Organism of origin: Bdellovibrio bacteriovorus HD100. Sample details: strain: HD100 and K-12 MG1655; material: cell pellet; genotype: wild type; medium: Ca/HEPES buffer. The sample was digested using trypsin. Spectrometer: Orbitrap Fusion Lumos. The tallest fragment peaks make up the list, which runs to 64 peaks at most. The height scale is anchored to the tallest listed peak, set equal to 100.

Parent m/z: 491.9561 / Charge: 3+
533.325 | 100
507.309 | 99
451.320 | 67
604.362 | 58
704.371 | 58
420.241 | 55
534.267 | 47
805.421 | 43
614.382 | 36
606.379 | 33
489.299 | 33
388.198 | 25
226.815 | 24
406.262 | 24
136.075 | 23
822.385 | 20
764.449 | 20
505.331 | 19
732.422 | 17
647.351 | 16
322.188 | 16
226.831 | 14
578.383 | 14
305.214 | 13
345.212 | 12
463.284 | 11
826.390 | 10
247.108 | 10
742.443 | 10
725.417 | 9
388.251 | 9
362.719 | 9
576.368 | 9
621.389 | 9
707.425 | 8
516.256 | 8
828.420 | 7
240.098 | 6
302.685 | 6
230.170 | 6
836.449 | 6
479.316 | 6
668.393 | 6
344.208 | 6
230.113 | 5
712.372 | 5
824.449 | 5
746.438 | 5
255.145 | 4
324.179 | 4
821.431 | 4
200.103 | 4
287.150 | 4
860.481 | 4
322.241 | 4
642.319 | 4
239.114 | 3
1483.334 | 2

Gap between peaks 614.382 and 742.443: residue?
The difference is 128.061, which corresponds to glutamine (Q), residue mass 128.059.

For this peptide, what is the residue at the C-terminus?
K, lysine.

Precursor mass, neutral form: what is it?
Using (m/z − 1.00728) × 3, the mass is 1472.846 Da.

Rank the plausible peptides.
[TMTpro]-DLAQQYK[TMTpro], 0.99

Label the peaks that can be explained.
136.08  imm(Y)
305.21  cleaved tag
420.24  b1
451.32  y1
505.33  a2
533.33  b2
576.37  a3
604.36  b3
614.38  y2
725.42  y3-NH3
732.42  b4
742.44  y3
860.48  b5

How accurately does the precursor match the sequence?
Expected m/z 491.9568; deviation -1.3 ppm.